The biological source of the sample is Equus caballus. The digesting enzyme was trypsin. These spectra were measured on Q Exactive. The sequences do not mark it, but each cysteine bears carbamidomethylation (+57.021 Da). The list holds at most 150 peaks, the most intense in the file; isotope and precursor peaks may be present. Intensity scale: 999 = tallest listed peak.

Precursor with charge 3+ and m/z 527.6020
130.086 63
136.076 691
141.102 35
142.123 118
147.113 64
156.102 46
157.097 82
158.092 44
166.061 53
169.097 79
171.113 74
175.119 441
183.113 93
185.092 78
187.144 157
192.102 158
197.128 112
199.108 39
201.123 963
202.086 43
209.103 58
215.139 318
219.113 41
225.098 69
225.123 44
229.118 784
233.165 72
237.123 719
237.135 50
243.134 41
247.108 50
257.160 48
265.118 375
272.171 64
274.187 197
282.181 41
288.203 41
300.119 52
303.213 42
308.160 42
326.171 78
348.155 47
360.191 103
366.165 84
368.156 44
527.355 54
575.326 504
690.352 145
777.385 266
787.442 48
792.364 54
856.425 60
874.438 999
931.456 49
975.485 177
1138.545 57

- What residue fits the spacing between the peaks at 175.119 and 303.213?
  That is a gap of 128.094, so it matches lysine (K) (residue mass 128.095).

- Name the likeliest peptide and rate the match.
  {"VEITYTPSDGSQKR": 0.99}

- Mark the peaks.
  136.076 imm(Y); 157.097 internal PS-CO; 158.092 y1-NH3+; 171.113 internal TP-CO; 175.119 y1+; 185.092 internal PS; 187.144 internal IT-CO; 197.128 internal IT-H2O; 199.108 internal TP; 201.123 a2+; 215.139 internal IT; 225.123 internal EI-H2O; 229.118 b2+; 237.123 internal TY-CO; 243.134 internal EI; 247.108 internal TY-H2O; 257.160 internal QK; 265.118 internal TY; 300.119 internal PSD; 303.213 y2+; 348.155 internal TYT-H2O; 366.165 internal TYT; 575.326 y5+; 690.352 y6+; 777.385 y7+; 856.425 y8-H2O+; 874.438 y8+; 975.485 y9+; 1138.545 y10+

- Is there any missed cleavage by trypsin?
  Cleavage did not occur after K13; the total is 1.